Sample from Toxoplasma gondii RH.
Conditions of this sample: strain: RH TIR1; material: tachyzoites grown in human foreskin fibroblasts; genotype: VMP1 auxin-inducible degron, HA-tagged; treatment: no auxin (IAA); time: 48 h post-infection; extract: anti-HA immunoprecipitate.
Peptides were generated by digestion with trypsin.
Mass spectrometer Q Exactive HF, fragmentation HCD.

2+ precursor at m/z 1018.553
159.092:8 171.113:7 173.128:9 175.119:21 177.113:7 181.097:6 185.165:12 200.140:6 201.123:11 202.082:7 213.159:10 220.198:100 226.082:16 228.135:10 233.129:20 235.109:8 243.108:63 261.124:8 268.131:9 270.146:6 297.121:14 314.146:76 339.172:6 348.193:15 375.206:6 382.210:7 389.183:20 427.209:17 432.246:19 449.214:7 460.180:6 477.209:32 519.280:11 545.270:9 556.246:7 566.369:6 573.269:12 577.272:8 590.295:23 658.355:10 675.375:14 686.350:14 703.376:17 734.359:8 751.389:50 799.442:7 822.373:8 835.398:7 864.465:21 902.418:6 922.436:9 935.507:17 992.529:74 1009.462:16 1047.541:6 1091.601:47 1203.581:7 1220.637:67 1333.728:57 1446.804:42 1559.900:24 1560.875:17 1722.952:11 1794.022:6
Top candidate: NQAYLLIEVGALPNIHDR
Confidence: secure, 99%
Next best: none
Modified residues: none; Cleavages seen: 13 of 17; Measured neutral mass: 2035.091 Da; Order taken from the database: N1-Q2, P13-I15, H16-D17
Assigned peaks:
175.119	y1
200.140	internal NI-CO
226.082	b2-NH3
228.135	internal NI
235.109	internal AY
243.108	b2
297.121	b3-NH3
314.146	b3
348.193	internal AYL
427.209	y3
449.214	a4
460.180	b4-NH3
477.209	b4
573.269	b5-NH3
577.272	internal PNIHD
590.295	b5
658.355	y12-H2O++
686.350	b6-NH3
703.376	b6
734.359	y6-NH3
751.389	y6
799.442	b7-NH3
864.465	y7
935.507	y8
992.529	y9
1091.601	y10
1220.637	y11
1333.728	y12
1446.804	y13
1559.900	y14
1722.952	y15
1794.022	y16